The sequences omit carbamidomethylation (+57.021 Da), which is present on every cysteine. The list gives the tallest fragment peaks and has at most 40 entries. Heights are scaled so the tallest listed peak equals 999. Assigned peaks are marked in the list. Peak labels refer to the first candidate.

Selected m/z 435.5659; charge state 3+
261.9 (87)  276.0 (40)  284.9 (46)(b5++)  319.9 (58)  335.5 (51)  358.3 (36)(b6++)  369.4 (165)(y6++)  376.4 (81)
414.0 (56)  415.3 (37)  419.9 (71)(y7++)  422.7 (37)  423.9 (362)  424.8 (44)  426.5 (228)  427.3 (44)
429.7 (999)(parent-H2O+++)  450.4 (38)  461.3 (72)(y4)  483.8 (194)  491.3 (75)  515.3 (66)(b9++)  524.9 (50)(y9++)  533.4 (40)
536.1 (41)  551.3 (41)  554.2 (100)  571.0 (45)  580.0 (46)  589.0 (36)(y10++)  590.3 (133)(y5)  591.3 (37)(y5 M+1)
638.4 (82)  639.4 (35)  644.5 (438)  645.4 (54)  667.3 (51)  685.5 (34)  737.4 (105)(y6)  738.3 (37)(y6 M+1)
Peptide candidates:
1. QKPITFEQGEK	secure
Mods: none | Chemical formula: C58H93N15O19 | Share of listed intensity explained: 43% | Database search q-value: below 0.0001

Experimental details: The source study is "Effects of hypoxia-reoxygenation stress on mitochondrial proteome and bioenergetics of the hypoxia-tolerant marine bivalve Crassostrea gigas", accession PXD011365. The sample is from Magallana gigas. Sample conditions: material: gill mitochondria; extract: phosphoprotein-enriched mitochondrial proteins. Peptides were generated by digestion with trypsin. Fragment m/z values are accurate only to about 0.5.